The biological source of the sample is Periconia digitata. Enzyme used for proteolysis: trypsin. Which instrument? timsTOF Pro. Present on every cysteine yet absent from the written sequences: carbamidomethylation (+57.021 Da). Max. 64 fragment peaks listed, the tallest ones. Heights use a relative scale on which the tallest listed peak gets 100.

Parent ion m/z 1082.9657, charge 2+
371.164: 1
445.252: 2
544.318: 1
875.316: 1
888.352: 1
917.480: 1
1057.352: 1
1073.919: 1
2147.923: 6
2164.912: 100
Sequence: NQQQMEENMDTGSGAVQAAR
Assignment confidence: strong
Modifications: none
Molecular formula: C83H137N29O35S2
Theoretical neutral mass: 2163.9273 Da
Error: -4.8 ppm
Matched intensity: 6%
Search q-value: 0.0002
From protein: Uncharacterized protein (PDIGIT_LOCUS14982, A0A9W4XZ97)
Position in protein: 230-249
Species: Periconia digitata
Residues the ladder does not order: N1-Q3, Q4-E7, N8-D10, T11-A15, Q17-R20
Annotated peaks:
371.164: 1 "b3"
445.252: 2 "y4"
544.318: 1 "y5"
875.316: 1 "?"
888.352: 1 "b7"
917.480: 1 "y10"
1057.352: 1 "?"
1073.919: 1 "?"
2147.923: 6 "?"
2164.912: 100 "?"